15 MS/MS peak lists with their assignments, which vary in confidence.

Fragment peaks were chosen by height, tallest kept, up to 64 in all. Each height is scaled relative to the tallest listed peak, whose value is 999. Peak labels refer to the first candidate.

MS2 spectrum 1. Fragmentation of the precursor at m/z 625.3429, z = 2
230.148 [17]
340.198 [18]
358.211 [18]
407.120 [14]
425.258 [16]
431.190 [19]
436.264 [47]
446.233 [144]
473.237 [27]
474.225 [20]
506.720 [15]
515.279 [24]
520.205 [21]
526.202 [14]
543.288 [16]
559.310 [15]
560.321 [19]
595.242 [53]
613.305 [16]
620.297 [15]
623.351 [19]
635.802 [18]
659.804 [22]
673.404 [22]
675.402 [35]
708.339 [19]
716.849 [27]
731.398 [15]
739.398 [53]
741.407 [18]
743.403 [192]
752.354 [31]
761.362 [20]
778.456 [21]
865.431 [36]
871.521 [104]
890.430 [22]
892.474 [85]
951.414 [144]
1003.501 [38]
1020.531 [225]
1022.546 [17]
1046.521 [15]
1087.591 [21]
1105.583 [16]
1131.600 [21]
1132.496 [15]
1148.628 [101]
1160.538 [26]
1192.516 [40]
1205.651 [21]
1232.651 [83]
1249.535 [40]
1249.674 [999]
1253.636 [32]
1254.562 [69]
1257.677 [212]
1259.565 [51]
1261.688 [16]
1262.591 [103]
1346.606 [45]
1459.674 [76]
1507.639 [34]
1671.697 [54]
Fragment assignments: 230.148 = b2, 340.198 = b3-H2O, 358.211 = b3, 473.237 = b4, 543.288 = b9-H2O^2+, 620.297 = b5, 892.474 = y7, 1003.501 = y8-NH3, 1020.531 = y8, 1131.600 = y9-NH3, 1148.628 = y9, 1249.674 = prec
Top hit: TKQDFQELIK (confident, 99%)
Monoisotopic mass: 1248.6714 Da | Precursor mass error: -0.1 ppm

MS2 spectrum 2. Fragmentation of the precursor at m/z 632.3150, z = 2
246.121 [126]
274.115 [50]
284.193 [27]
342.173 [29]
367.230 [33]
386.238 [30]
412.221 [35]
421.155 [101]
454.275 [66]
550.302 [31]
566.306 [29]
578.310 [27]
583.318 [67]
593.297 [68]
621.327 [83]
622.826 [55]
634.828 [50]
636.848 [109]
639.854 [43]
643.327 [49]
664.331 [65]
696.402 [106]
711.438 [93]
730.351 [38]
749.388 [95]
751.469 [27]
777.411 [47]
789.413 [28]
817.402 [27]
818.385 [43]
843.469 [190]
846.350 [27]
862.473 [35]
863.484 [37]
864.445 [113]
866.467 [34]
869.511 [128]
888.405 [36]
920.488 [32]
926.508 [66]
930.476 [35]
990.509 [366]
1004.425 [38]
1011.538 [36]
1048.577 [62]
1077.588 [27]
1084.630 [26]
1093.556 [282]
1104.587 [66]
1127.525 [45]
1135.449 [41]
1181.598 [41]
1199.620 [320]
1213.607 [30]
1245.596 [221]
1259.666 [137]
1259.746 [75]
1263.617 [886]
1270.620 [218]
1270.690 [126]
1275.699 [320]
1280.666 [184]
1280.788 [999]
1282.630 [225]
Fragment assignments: 421.155 = b3, 454.275 = y4, 583.318 = y5, 696.402 = y6, 843.469 = y7, 926.508 = y8-CH4SO, 990.509 = y8, 1004.425 = b8, 1263.617 = prec
Top hit: C[Carbamidomethyl]IM[Oxidation]FLEGHLK (fairly confident, 90%)
Monoisotopic mass: 1262.6152 Da | Precursor mass error: +0.2 ppm

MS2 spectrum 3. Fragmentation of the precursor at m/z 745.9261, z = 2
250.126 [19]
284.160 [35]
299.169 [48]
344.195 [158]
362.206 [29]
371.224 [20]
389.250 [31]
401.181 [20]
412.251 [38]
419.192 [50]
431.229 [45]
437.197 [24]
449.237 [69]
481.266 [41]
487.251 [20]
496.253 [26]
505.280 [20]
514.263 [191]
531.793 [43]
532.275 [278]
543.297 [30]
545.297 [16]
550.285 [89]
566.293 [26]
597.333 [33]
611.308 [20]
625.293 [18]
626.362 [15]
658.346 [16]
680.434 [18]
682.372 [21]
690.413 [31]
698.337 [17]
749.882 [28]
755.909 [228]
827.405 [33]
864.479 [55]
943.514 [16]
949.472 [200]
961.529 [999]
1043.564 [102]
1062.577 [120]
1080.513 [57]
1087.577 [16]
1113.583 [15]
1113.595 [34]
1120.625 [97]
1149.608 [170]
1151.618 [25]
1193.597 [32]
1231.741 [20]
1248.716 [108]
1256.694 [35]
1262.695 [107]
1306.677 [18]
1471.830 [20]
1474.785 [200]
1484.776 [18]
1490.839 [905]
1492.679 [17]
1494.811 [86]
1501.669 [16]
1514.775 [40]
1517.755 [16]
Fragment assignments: 371.224 = b3, 611.308 = y5, 680.434 = b6, 698.337 = y6, 1120.625 = y10, 1248.716 = y11, 1490.839 = prec
Top hit: LEKPVLLSEFSTK (fairly confident, 90%)
Monoisotopic mass: 1489.8392 Da | Precursor mass error: -1.0 ppm

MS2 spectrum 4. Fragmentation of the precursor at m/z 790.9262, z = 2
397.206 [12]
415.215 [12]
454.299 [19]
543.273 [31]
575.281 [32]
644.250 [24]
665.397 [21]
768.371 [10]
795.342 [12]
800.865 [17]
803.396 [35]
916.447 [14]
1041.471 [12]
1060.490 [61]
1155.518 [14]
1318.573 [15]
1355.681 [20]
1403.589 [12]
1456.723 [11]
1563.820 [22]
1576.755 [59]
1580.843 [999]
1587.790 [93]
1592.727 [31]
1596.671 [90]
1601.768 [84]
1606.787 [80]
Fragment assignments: 454.299 = y4, 665.397 = y6, 916.447 = b9, 1580.843 = prec
Top hit: KMDAAGTLQPNPPLK (tentative, 60%)

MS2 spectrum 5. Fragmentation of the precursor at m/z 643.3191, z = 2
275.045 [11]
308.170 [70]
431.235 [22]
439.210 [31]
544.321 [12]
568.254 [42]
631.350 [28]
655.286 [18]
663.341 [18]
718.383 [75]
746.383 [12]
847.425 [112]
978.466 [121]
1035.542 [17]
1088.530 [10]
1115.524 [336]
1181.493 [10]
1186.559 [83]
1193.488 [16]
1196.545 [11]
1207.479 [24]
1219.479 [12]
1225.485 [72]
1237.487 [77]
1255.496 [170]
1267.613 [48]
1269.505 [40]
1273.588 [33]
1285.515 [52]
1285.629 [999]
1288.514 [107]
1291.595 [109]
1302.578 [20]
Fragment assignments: 308.170 = b3, 431.235 = y4, 439.210 = b4, 544.321 = y5, 568.254 = b5, 631.350 = y6, 655.286 = b6, 718.383 = y7, 847.425 = y8, 978.466 = y9, 1115.524 = y10, 1186.559 = y11, 1285.629 = prec
Top hit: VAHMESSLGQAR (confident, 99%)
Monoisotopic mass: 1284.6245 Da | Precursor mass error: -0.6 ppm

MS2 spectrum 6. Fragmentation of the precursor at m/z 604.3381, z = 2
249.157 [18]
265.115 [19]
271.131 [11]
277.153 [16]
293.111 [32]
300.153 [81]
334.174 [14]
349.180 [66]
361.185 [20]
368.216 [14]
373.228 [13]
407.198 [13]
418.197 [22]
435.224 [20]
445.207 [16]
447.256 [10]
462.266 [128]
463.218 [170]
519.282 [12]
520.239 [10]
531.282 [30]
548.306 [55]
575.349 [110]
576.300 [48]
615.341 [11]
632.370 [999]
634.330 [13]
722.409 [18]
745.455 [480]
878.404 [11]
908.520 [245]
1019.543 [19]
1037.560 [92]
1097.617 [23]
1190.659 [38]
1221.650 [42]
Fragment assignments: 249.157 = int(YL-CO), 265.115 = int(EY-CO), 277.153 = int(YL), 293.111 = int(EY), 300.153 = b3, 373.228 = y6^2+, 435.224 = a4, 445.207 = b4-H2O, 463.218 = b4, 519.282 = y8^2+, 531.282 = b9^2+, 548.306 = a5, 576.300 = b5, 615.341 = y5-NH3, 632.370 = y5, 745.455 = y6, 908.520 = y7, 1019.543 = y8-H2O, 1037.560 = y8
Top hit: GLEYLRDITK (tentative, 50%) or GELYLRDITK (doubtful, 25%)

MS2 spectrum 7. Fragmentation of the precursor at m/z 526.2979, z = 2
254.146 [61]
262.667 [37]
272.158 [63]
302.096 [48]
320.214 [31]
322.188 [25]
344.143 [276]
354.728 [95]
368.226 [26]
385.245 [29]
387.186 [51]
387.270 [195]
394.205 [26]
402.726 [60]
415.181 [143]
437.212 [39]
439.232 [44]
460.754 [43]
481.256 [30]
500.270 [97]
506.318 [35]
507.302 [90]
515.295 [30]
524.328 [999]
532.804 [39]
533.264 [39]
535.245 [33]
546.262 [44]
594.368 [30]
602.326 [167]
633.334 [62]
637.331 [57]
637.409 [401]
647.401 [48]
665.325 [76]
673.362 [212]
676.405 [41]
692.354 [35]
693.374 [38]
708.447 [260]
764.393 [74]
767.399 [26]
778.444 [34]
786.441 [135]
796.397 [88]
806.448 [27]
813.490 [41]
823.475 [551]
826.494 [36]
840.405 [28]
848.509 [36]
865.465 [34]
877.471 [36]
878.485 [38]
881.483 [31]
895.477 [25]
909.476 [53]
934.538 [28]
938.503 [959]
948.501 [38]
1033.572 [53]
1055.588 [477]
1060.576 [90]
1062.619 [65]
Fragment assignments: 262.667 = y4^2+, 302.096 = int(DDA), 322.188 = int(AIH), 344.143 = b3, 354.728 = y6^2+, 387.186 = a4, 387.270 = y3, 415.181 = b4, 437.212 = int(DAIH), 460.754 = y8-H2O^2+, 506.318 = y4-H2O, 507.302 = y4-NH3, 524.328 = y4, 637.331 = a6, 637.409 = y5, 665.325 = b6, 708.447 = y6, 764.393 = b7, 806.448 = y7-NH3, 823.475 = y7, 877.471 = b8, 938.503 = y8
Top hit: LDDAIHVLR (confident, 99%)
Monoisotopic mass: 1050.5822 Da | Precursor mass error: -0.9 ppm

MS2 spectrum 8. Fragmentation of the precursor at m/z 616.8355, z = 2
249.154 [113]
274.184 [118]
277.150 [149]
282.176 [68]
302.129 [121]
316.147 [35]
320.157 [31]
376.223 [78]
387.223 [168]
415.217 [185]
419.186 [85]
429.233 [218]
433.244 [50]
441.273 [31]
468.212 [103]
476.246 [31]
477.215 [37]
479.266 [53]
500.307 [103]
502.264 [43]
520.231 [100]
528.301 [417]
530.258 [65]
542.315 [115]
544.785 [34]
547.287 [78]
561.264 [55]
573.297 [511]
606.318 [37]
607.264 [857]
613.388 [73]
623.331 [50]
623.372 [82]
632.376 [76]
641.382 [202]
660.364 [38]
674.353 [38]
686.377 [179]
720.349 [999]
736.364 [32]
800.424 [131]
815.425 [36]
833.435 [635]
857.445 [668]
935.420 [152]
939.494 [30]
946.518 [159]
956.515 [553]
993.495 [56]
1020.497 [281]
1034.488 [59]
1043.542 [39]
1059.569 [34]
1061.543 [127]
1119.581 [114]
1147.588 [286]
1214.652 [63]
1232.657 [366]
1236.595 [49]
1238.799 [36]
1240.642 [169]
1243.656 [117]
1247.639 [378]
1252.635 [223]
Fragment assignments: 274.184 = y2, 277.150 = b2, 320.157 = int(YVG), 376.223 = b3, 429.233 = y8^2+, 433.244 = b4, 476.246 = y4, 530.258 = b5-NH3, 547.287 = b5, 573.297 = y5, 632.376 = a6, 660.364 = b6, 686.377 = y6, 800.424 = y7, 857.445 = y8, 939.494 = y9-NH3, 956.515 = y9, 1119.581 = y10, 1232.657 = prec
Top hit: IYVGNLPSDVR (confident, 99%)
Monoisotopic mass: 1231.6561 Da | Precursor mass error: +0.3 ppm

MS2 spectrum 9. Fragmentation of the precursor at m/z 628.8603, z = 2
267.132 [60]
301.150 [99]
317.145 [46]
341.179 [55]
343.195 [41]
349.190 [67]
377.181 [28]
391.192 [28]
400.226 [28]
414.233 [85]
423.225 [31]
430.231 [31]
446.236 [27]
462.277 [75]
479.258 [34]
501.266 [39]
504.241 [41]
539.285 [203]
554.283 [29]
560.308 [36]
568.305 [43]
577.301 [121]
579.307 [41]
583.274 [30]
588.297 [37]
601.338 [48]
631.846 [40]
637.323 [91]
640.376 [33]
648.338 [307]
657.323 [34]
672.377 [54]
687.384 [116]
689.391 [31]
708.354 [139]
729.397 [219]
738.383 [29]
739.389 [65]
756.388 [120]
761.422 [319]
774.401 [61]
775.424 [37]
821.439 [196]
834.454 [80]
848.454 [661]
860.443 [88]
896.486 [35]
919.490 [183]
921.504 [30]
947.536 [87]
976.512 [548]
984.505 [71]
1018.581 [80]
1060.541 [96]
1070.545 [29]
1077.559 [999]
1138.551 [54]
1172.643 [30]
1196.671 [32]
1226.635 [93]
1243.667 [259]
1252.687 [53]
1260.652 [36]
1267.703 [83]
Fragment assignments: 601.338 = y6, 672.377 = y7, 729.397 = y8, 860.443 = y9
Top hit: LGLLMGAGAQGLR (fairly confident, 90%)
Monoisotopic mass: 1255.7071 Da | Precursor mass error: -0.8 ppm

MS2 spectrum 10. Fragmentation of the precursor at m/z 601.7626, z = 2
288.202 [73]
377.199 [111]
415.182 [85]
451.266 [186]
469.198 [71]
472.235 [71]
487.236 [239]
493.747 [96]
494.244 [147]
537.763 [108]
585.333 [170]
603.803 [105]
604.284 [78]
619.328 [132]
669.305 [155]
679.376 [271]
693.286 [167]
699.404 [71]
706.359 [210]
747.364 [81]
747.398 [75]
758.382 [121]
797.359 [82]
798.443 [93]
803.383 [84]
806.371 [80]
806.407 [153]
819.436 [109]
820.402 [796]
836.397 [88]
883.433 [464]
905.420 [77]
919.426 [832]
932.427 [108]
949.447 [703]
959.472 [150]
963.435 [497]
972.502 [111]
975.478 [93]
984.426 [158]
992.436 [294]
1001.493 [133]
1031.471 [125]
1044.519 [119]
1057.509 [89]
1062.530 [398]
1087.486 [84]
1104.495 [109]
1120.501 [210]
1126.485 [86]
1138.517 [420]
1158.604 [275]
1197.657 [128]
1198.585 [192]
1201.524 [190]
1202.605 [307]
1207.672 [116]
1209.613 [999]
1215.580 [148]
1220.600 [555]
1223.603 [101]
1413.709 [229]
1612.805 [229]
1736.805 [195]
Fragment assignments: 288.202 = y2, 451.266 = y3, 679.376 = y5, 819.436 = y7-CH4SO, 883.433 = y7, 1087.486 = y9
Top hit: DGM[Oxidation]GM[Oxidation]VEYLR (fairly confident, 90%)
Monoisotopic mass: 1201.5107 Da | Precursor mass error: -0.1 ppm

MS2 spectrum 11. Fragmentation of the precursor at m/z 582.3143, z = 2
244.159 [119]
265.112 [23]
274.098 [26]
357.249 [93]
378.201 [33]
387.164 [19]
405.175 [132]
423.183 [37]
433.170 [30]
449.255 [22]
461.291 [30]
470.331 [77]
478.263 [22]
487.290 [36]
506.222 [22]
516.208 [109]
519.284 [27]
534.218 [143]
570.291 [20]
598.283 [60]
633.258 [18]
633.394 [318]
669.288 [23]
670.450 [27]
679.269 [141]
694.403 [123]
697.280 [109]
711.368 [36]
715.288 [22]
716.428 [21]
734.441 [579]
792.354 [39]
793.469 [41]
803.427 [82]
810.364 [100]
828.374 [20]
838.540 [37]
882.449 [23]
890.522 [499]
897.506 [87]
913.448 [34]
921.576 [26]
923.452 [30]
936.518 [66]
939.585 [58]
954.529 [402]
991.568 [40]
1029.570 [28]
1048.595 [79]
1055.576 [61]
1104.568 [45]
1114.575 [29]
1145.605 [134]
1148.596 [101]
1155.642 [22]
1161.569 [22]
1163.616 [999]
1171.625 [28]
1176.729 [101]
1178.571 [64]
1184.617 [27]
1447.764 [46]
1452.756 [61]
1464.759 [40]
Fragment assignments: 694.403 = y5, 793.469 = y6, 890.522 = y7, 991.568 = y8, 1048.595 = y9, 1163.616 = prec
Top hit: DGTPVFKFPR (fairly confident, 90%)
Monoisotopic mass: 1162.6135 Da | Precursor mass error: +0.5 ppm

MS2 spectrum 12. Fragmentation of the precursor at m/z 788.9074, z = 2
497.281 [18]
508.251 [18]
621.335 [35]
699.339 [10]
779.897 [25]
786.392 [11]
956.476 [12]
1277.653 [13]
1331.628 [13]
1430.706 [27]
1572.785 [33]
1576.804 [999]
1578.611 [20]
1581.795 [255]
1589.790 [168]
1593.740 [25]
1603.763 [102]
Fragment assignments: 497.281 = y4, 508.251 = b5, 621.335 = b6, 699.339 = y6, 779.897 = prec-H2O^2+, 956.476 = y9, 1277.653 = y12, 1331.628 = b13, 1430.706 = b14, 1576.804 = prec
Top hit: ALDHAISVASDHNVK (fairly confident, 90%)
Monoisotopic mass: 1575.8005 Da | Precursor mass error: -0.2 ppm

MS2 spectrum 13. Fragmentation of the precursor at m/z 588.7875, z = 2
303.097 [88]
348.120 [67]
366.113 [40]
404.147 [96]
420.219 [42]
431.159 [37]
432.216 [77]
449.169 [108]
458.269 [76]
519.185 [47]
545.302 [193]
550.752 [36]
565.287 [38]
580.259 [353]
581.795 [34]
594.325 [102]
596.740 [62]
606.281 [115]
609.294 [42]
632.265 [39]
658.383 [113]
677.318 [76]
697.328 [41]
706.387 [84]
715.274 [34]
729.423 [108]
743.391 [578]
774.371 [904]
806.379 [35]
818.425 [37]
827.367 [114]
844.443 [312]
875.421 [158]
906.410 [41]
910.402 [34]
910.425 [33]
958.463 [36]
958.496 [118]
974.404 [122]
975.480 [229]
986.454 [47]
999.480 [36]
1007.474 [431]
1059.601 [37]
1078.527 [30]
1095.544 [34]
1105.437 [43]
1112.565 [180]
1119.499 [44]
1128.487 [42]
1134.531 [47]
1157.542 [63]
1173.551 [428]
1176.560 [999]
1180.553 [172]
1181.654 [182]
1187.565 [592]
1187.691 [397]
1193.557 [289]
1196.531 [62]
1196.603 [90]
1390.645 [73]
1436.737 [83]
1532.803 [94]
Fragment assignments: 432.216 = y3, 519.185 = b5, 545.302 = y4, 632.265 = b6, 658.383 = y5, 729.423 = y6, 844.443 = y7, 958.496 = y8, 1176.560 = prec
Top hit: M[Oxidation]ANDAILQER (fairly confident, 90%)
Monoisotopic mass: 1175.5605 Da | Precursor mass error: -0.0 ppm

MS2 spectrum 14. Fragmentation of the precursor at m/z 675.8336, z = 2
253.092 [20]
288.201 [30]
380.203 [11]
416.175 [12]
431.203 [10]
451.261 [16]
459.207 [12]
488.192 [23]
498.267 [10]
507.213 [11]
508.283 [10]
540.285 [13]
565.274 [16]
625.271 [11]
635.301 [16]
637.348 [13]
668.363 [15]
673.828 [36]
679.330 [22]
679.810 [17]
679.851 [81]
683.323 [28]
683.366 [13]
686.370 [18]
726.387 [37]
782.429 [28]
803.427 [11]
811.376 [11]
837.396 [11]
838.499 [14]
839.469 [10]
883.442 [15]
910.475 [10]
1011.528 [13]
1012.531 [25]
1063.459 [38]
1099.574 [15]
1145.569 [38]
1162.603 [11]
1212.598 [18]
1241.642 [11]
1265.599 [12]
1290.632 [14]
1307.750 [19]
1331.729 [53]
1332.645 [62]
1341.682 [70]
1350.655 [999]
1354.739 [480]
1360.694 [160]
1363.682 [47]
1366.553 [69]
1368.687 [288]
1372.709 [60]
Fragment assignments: 253.092 = b2, 288.201 = y2, 540.285 = y4, 625.271 = b5, 726.387 = y6, 811.376 = b7, 839.469 = y7, 1063.459 = b9, 1350.655 = prec
Top hit: HDQMLSVHDIR (fairly confident, 90%)
Monoisotopic mass: 1349.6510 Da | Precursor mass error: +1.2 ppm

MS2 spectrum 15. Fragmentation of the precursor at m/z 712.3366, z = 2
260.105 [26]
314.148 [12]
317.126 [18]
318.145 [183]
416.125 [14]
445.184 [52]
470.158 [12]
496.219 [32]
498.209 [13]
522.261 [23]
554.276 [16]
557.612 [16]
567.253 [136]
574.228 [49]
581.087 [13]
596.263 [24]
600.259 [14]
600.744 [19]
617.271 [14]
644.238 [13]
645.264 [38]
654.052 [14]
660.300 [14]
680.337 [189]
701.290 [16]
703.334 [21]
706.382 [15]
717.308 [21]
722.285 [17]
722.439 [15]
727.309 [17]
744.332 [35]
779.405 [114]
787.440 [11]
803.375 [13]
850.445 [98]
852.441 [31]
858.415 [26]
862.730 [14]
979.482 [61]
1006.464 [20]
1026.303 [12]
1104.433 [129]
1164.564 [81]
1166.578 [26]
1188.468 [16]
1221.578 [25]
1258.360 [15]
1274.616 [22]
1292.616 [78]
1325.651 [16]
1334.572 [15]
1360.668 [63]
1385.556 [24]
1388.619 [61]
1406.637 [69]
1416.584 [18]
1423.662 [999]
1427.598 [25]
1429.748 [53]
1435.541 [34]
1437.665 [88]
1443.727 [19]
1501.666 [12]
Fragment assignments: 260.105 = b2, 317.126 = b3, 445.184 = b4, 496.219 = y4, 554.276 = y10^2+, 567.253 = y5, 574.228 = b5, 617.271 = a6, 645.264 = b6, 680.337 = y6, 703.334 = prec-H2O^2+, 727.309 = b7-NH3, 744.332 = b7, 779.405 = y7, 850.445 = y8, 979.482 = y9, 1164.564 = y11, 1274.616 = y12-H2O, 1292.616 = y12, 1423.662 = prec
Top hit: MQGQEAVLAM[Oxidation]SSR (confident, 99%)
Monoisotopic mass: 1422.6595 Da | Precursor mass error: -0.6 ppm

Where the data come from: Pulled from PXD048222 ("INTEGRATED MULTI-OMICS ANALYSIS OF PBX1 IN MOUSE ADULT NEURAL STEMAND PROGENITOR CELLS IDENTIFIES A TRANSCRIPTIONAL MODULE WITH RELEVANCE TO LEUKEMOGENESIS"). organism=Mus musculus. Enzyme used for proteolysis: trypsin. The mass spectrometer used for acquisition was timsTOF Pro 2. Charge deconvolution was applied to those fragments whose charge was readable.